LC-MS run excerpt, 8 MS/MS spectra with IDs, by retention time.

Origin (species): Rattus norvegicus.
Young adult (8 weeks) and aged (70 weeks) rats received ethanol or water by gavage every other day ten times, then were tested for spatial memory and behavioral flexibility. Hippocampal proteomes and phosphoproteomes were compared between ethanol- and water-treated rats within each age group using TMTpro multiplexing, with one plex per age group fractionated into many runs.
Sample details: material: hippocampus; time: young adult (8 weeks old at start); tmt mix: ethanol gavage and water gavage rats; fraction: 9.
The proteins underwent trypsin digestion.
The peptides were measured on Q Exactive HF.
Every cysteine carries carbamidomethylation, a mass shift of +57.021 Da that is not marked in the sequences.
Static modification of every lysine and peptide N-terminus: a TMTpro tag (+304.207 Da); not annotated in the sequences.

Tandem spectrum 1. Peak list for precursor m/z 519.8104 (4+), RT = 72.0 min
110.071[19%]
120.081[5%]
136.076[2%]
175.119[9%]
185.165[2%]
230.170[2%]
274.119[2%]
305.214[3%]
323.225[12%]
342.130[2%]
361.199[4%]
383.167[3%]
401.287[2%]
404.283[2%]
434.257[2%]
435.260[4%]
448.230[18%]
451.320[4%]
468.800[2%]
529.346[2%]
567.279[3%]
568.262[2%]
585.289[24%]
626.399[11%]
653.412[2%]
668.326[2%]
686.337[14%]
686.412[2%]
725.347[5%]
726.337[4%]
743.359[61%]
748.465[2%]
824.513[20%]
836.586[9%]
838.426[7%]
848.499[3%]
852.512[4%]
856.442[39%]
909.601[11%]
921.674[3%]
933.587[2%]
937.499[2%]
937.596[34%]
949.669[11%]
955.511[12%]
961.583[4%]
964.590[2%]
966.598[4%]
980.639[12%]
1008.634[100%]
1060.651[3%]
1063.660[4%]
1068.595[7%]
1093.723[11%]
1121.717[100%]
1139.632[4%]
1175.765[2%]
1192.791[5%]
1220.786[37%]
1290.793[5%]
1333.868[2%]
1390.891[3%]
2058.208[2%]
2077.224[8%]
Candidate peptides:
  VKLPEDCPQLLR - probable, 90%
Peaks accounted for: 175.119 -> y1 | 305.214 -> cleaved tag | 401.287 -> y3 | 404.283 -> b1 | 529.346 -> y4 | 626.399 -> y5 | 836.586 -> b2 | 921.674 -> a3 | 949.669 -> b3 | 1175.765 -> b5 | 1290.793 -> b6

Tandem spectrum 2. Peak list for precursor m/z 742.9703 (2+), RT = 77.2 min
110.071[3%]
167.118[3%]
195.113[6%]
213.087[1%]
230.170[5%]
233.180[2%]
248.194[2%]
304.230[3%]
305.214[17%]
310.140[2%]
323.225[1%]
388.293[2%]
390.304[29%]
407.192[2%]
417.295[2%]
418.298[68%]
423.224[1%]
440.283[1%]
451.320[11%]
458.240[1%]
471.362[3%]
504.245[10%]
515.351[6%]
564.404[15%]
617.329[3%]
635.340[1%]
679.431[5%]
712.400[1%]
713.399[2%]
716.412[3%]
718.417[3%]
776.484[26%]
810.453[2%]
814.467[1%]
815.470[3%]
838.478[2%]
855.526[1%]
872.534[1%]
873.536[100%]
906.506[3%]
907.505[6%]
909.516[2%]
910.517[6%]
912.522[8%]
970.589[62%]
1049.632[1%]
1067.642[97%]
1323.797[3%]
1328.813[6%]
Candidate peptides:
  LPPPPDIK - confident, 99%
Peaks accounted for: 167.118 -> internal-PP-CO | 195.113 -> internal-PP | 213.087 -> internal-PD | 305.214 -> cleaved tag | 310.140 -> internal-PPD | 390.304 -> a1 | 407.192 -> internal-PPPD | 418.298 -> b1 | 423.224 -> internal-PPDI | 451.320 -> y1 | 504.245 -> internal-PPPPD | 515.351 -> b2 | 564.404 -> y2 | 617.329 -> internal-PPPPDI | 679.431 -> y3 | 776.484 -> y4 | 855.526 -> y5-H2O | 873.536 -> y5 | 970.589 -> y6 | 1049.632 -> y7-H2O | 1067.642 -> y7

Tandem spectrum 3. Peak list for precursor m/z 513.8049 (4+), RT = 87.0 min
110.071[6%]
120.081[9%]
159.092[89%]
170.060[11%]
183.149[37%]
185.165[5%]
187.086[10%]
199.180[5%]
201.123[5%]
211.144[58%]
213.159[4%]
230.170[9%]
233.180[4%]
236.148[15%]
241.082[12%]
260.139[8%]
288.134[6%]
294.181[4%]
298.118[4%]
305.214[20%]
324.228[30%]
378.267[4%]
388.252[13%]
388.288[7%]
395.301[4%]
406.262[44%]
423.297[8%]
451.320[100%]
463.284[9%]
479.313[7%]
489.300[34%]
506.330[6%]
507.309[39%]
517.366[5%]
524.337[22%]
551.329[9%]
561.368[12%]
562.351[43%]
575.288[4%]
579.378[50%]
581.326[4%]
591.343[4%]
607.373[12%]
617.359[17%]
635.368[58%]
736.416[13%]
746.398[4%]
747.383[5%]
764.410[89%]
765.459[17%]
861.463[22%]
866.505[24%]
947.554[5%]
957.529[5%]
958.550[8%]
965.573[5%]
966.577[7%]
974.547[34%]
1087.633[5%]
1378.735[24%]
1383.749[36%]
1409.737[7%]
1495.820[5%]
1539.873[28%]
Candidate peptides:
  TTQEPLIVTWQK - confident, 99%
Peaks accounted for: 159.092 -> Imm-W | 183.149 -> internal-PL-CO | 185.165 -> internal-IV-CO | 201.123 -> internal-VT | 211.144 -> internal-PL | 213.159 -> internal-IV | 260.139 -> internal-TW-CO | 288.134 -> internal-TW | 305.214 -> cleaved tag | 324.228 -> internal-PLI | 378.267 -> a1 | 406.262 -> b1 | 423.297 -> internal-PLIV | 451.320 -> y1 | 479.313 -> a2 | 489.300 -> b2-H2O | 507.309 -> b2 | 561.368 -> y2-H2O | 562.351 -> y2-NH3 | 579.378 -> y2 | 607.373 -> a3 | 617.359 -> b3-H2O | 635.368 -> b3 | 736.416 -> a4 | 746.398 -> b4-H2O | 747.383 -> b4-NH3 | 764.410 -> b4 | 765.459 -> y3 | 861.463 -> b5 | 866.505 -> y4 | 947.554 -> y5-H2O | 957.529 -> b6-NH3 | 965.573 -> y5 | 974.547 -> b6 | 1087.633 -> b7

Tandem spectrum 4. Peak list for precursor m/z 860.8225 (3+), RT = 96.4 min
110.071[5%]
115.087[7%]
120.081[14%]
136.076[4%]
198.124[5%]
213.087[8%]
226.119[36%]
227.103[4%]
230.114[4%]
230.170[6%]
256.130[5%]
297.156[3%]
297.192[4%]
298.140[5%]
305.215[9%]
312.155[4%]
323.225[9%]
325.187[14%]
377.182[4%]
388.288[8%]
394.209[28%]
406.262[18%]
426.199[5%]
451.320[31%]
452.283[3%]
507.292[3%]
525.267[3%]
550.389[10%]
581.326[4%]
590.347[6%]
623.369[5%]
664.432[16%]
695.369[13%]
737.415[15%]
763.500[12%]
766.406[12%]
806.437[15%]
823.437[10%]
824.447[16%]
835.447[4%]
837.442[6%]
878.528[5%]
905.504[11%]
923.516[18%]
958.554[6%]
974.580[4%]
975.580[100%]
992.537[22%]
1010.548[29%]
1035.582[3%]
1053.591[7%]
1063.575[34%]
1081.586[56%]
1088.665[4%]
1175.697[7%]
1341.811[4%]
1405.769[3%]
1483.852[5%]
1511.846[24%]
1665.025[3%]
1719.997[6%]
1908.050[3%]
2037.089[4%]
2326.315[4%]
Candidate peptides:
  TPSFSVSAPQVSIPDVNVK - confident, 99%
Peaks accounted for: 120.081 -> Imm-F | 198.124 -> internal-PQ-CO | 213.087 -> internal-PD | 226.119 -> internal-PQ | 256.130 -> internal-SAP | 297.156 -> internal-APQ | 305.215 -> cleaved tag | 312.155 -> internal-PDV | 325.187 -> internal-PQV | 406.262 -> b1 | 426.199 -> internal-PDVN | 451.320 -> y1 | 525.267 -> internal-PDVNV | 550.389 -> y2 | 590.347 -> b3 | 664.432 -> y3 | 737.415 -> b4 | 763.500 -> y4 | 806.437 -> b5-H2O | 824.447 -> b5 | 878.528 -> y5 | 905.504 -> b6-H2O | 923.516 -> b6 | 958.554 -> y6-NH3 | 975.580 -> y6 | 992.537 -> b7-H2O | 1010.548 -> b7 | 1053.591 -> a8 | 1063.575 -> b8-H2O | 1081.586 -> b8 | 1088.665 -> y7 | 1175.697 -> y8 | 1405.769 -> b11

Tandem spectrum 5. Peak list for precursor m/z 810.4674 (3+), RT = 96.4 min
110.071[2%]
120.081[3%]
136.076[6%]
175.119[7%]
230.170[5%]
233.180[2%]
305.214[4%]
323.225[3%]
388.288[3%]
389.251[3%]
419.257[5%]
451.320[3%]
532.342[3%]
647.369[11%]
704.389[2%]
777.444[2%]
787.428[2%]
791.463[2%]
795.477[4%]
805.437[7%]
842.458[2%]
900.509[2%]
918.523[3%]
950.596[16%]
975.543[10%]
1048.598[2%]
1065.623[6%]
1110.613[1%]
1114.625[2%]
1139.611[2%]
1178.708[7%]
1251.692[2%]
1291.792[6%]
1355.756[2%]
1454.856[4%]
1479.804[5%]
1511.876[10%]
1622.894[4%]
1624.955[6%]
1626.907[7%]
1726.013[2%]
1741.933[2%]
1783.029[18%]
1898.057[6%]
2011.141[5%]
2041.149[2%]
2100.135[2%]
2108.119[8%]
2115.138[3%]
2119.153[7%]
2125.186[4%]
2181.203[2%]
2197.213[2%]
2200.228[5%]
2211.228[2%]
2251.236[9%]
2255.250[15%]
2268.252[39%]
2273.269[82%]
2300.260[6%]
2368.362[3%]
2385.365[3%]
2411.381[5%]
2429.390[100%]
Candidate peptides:
  NLDGTLGYLLDKETLR - confident, 99%
Peaks accounted for: 136.076 -> Imm-Y | 175.119 -> y1 | 305.214 -> cleaved tag | 389.251 -> y3 | 419.257 -> b1 | 532.342 -> b2 | 647.369 -> b3 | 704.389 -> b4 | 777.444 -> a5 | 787.428 -> b5-H2O | 805.437 -> b5 | 900.509 -> b6-H2O | 918.523 -> b6 | 950.596 -> y5 | 975.543 -> b7 | 1048.598 -> y6-NH3 | 1065.623 -> y6 | 1178.708 -> y7 | 1251.692 -> b9 | 1291.792 -> y8 | 1454.856 -> y9 | 1479.804 -> b11 | 1511.876 -> y10 | 1624.955 -> y11 | 1726.013 -> y12 | 1783.029 -> y13 | 1898.057 -> y14 | 2011.141 -> y15 | 2041.149 -> b13 | 2125.186 -> b14-NH3 | 2429.390 -> precursor

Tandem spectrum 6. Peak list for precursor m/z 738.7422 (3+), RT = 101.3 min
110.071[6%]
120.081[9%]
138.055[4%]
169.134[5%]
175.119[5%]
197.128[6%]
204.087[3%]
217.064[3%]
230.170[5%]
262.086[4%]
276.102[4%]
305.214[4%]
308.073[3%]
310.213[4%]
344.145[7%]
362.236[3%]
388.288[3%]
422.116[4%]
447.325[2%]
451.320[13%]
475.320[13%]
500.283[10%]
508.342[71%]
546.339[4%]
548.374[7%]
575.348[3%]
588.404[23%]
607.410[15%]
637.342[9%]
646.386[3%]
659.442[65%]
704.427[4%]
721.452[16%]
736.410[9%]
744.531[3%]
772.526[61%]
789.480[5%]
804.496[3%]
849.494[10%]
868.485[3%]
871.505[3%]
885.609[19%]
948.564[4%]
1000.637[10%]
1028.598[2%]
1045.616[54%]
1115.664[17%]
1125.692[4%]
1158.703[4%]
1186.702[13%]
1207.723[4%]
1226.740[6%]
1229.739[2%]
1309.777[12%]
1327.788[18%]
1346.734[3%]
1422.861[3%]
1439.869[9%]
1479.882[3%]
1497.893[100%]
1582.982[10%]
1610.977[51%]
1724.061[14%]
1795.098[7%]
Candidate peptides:
  GIIAILDDACM[+15.9949]NVGK - confident, 99%
Peaks accounted for: 262.086 -> internal-M[+15.9949]N | 305.214 -> cleaved tag | 308.073 -> internal-CM[+15.9949] | 344.145 -> internal-LDD | 362.236 -> b1 | 422.116 -> internal-CM[+15.9949]N | 447.325 -> a2 | 451.320 -> y1 | 475.320 -> b2 | 508.342 -> y2 | 588.404 -> b3 | 607.410 -> y3 | 659.442 -> b4 | 704.427 -> y4-NH3 | 721.452 -> y4 | 744.531 -> a5 | 772.526 -> b5 | 804.496 -> y5-CH4SO | 868.485 -> y5 | 885.609 -> b6 | 1000.637 -> b7 | 1115.664 -> b8 | 1158.703 -> a9 | 1186.702 -> b9 | 1346.734 -> b10

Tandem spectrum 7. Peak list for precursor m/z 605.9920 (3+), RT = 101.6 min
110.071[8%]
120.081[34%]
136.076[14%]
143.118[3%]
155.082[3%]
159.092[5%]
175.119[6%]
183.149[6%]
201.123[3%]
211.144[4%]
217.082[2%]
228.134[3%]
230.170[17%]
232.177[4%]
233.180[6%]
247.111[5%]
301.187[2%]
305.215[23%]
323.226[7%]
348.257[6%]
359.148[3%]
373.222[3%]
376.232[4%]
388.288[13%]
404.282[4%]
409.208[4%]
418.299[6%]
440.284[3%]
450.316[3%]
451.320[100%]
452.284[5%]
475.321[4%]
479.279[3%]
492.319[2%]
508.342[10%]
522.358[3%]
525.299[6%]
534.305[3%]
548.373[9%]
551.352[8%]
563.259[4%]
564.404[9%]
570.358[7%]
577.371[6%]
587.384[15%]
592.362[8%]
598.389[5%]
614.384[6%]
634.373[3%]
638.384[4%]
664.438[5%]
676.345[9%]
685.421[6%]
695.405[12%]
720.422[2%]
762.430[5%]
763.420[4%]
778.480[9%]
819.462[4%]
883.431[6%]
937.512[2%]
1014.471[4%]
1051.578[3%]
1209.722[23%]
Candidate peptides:
  SSIPLMGFEFEVR - probable, 90%
Peaks accounted for: 120.081 -> Imm-F | 175.119 -> y1 | 305.215 -> cleaved tag | 479.279 -> b2 | 592.362 -> b3 | 883.431 -> y7 | 1014.471 -> y8

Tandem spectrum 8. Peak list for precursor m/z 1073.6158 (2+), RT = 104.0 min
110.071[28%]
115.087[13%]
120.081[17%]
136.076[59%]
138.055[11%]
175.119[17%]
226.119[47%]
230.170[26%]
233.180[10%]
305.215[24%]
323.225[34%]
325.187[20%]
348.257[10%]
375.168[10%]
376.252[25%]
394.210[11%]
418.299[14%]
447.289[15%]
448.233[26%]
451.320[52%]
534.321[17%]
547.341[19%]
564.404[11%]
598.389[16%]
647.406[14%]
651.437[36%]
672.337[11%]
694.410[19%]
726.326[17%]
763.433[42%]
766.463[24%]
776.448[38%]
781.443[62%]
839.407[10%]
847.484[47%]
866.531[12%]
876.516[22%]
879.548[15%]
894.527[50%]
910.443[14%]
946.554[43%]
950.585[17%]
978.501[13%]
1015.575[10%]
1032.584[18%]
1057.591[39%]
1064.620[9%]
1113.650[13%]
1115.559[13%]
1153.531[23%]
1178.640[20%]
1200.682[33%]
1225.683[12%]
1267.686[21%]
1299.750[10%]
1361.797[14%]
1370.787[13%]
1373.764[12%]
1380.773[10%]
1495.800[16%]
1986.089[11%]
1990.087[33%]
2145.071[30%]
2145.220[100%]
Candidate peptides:
  AASLEAVSYAIDSLK - confident, 99%
Peaks accounted for: 136.076 -> Imm-Y | 305.215 -> cleaved tag | 348.257 -> a1 | 376.252 -> b1 | 447.289 -> b2 | 451.320 -> y1 | 534.321 -> b3 | 564.404 -> y2 | 647.406 -> b4 | 651.437 -> y3 | 766.463 -> y4 | 776.448 -> b5 | 847.484 -> b6 | 879.548 -> y5 | 946.554 -> b7 | 950.585 -> y6 | 1015.575 -> b8-H2O | 1064.620 -> precursor-H2O(2+) | 1113.650 -> y7 | 1178.640 -> b9-H2O | 1200.682 -> y8 | 1267.686 -> b10 | 1299.750 -> y9 | 1370.787 -> y10 | 1380.773 -> b11 | 1495.800 -> b12